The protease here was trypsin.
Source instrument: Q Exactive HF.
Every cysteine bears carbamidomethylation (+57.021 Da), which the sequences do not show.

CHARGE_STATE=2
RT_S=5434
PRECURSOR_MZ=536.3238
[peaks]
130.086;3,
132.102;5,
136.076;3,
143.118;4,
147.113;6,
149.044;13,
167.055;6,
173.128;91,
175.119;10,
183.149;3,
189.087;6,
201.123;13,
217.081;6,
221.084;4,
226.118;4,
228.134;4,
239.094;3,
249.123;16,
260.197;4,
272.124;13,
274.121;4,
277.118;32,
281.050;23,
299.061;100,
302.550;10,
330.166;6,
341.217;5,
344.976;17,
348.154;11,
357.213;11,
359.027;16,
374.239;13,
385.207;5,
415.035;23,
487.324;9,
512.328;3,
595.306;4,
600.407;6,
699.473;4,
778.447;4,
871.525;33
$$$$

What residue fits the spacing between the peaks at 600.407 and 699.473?
Spacing 99.066 -> valine (V), residue mass 99.068.

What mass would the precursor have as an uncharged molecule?
1070.633 Da [(m/z − 1.00728) × 2].

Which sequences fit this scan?
1. SLGDVLLNLK [firm, 99%]

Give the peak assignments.
m/z 147.113: y1
m/z 260.197: y2
m/z 374.239: y3
m/z 487.324: y4
m/z 600.407: y5
m/z 699.473: y6
m/z 871.525: y8
m/z 201.123: b2
m/z 130.086: y1-NH3
m/z 357.213: y3-NH3
m/z 173.128: a2
m/z 272.124: GDV internal
m/z 341.217: LLN internal
m/z 385.207: LGDV internal